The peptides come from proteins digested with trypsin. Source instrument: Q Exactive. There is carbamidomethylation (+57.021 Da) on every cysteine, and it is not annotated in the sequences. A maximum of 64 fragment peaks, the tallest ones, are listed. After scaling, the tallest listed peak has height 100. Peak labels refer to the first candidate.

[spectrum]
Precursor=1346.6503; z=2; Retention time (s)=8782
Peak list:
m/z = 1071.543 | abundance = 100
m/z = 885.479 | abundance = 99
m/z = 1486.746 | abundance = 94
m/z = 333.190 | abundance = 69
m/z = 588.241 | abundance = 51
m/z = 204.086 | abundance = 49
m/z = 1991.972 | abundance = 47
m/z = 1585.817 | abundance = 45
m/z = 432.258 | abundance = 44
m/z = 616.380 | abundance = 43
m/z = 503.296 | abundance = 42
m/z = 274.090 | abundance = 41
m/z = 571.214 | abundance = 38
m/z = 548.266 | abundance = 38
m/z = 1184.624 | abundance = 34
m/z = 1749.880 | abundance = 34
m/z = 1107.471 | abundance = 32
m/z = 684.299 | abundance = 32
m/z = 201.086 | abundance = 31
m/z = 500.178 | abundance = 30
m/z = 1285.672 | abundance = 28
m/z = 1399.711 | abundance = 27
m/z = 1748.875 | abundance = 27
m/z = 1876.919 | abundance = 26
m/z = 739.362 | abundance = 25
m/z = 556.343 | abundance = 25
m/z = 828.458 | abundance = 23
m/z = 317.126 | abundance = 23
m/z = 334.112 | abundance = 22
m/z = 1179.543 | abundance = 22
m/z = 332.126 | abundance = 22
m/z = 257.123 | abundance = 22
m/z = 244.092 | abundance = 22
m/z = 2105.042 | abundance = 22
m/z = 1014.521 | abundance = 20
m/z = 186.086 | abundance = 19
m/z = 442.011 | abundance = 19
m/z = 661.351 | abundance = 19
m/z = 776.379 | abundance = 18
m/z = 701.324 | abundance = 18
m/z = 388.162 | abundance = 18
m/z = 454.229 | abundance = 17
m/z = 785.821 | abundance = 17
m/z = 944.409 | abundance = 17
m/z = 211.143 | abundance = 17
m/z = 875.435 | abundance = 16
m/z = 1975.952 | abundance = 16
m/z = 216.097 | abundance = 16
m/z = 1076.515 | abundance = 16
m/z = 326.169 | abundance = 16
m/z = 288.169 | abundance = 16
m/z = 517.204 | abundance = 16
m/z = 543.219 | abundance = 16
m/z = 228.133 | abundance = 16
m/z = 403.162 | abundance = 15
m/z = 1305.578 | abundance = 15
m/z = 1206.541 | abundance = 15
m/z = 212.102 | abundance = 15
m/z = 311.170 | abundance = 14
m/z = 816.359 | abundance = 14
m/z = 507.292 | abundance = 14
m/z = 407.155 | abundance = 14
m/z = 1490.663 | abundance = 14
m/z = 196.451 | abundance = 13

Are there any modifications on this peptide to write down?
Modifications to report: none.

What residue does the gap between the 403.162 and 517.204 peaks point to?
The gap amounts to 114.042; the matching residue is asparagine (N) at residue mass 114.043.

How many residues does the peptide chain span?
The peptide has 25 residues.

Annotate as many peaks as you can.
186.086 internal-AN; 201.086 b2+; 216.097 internal-NT; 244.092 internal-DQ; 257.123 internal-ANA; 317.126 internal-MAN; 326.169 internal-PDL; 332.126 b3+; 333.190 y2+; 388.162 internal-MANA; 403.162 b4+; 407.155 internal-DQY; 432.258 y3+; 500.178 b5-NH3+; 503.296 y4+; 517.204 b5+; 571.214 b6-NH3+; 588.241 b6+; 616.380 y5+; 684.299 b7-NH3+; 701.324 b7+; 828.458 y7+; 885.479 y8+; 944.409 b9+; 1014.521 y9+; 1071.543 y10+; 1107.471 b10+; 1184.624 y11+; 1206.541 b11+; 1285.672 y12+; 1399.711 y13+; 1486.746 y14+; 1490.663 b14-H2O+; 1585.817 y15+; 1748.875 y16+; 1749.880 y16+ 13C; 1876.919 y17+; 1991.972 y18+; 2105.042 y19+

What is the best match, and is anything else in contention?
AEMANAIDQYVSNTIGEGPDLAVWK
Probability: 0.99

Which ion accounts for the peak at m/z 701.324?
The ion at m/z 701.324 is b7+, corresponding to the first 7 residues (AEMANAI), charge 1+.

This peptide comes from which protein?
Bifunctional purine biosynthesis protein ATIC (ATIC, A0A671X2J0), residues 493 to 517.

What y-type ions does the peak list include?
y2, y3, y4, y5, y7, y8, y9, y10, y11, y12, y13, y14, y15, y16, y17, y18 and y19.

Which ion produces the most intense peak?
The ion y10+ accounts for m/z 1071.543: the last 10 residues (GEGPDLAVWK), charge 1+.